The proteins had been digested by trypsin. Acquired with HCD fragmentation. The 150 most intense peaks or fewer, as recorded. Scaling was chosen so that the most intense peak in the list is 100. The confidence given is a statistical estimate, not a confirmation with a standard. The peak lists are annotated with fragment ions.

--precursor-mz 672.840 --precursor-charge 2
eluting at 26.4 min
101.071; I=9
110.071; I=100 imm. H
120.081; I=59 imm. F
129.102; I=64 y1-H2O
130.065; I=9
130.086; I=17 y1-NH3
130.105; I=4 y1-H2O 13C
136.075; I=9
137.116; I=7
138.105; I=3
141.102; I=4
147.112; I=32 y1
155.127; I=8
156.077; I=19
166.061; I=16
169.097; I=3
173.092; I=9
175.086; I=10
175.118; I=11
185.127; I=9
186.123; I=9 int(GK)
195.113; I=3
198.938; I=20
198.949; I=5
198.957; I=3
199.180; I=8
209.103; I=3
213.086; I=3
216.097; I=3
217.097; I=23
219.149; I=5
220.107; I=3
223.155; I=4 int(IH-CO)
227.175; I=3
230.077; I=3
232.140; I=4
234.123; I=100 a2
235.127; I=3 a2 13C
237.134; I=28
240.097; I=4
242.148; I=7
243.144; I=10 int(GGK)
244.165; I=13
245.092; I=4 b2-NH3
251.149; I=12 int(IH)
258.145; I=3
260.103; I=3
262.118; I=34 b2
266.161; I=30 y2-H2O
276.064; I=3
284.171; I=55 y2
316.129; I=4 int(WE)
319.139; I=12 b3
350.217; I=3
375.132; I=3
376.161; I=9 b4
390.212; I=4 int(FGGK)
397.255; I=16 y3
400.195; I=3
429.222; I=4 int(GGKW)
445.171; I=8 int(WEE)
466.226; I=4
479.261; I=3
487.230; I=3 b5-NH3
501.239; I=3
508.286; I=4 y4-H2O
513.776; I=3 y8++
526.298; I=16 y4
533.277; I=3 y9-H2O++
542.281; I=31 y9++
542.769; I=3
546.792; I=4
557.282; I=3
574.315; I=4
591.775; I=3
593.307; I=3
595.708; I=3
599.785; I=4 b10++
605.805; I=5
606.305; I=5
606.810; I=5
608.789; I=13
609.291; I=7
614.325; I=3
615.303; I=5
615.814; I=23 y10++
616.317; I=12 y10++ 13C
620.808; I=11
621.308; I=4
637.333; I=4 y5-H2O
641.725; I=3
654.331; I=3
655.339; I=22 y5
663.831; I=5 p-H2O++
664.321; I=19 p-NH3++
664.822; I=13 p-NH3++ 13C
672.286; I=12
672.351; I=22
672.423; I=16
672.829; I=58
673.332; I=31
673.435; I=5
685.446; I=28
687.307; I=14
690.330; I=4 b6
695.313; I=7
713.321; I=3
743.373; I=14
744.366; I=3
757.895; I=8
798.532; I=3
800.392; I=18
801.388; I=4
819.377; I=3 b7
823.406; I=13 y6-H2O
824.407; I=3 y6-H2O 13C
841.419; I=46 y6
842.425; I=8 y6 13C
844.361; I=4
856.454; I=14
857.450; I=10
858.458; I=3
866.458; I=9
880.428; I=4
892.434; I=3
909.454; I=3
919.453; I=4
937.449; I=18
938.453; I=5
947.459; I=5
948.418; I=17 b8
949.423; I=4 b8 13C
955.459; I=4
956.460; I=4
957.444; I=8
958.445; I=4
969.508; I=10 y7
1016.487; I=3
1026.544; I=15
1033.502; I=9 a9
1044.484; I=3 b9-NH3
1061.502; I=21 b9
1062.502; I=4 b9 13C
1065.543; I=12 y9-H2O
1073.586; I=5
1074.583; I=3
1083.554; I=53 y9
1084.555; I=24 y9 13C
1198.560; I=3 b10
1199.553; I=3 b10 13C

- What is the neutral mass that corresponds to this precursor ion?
  1343.665 Da = 2 × (m/z − 1.00728).

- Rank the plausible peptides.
  1. NFGGKWEEIHK, 99%

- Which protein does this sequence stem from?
  Sortilin (SORT1, Q99523), residues 244 to 254.

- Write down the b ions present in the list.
  b2, b3, b4, b6, b7, b8, b9 and b10.

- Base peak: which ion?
  At m/z 234.123: a2, corresponding to the first 2 residues (NF), charge 1+, minus CO.

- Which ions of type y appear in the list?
  y1, y2, y3, y4, y5, y6, y7, y8, y9 and y10.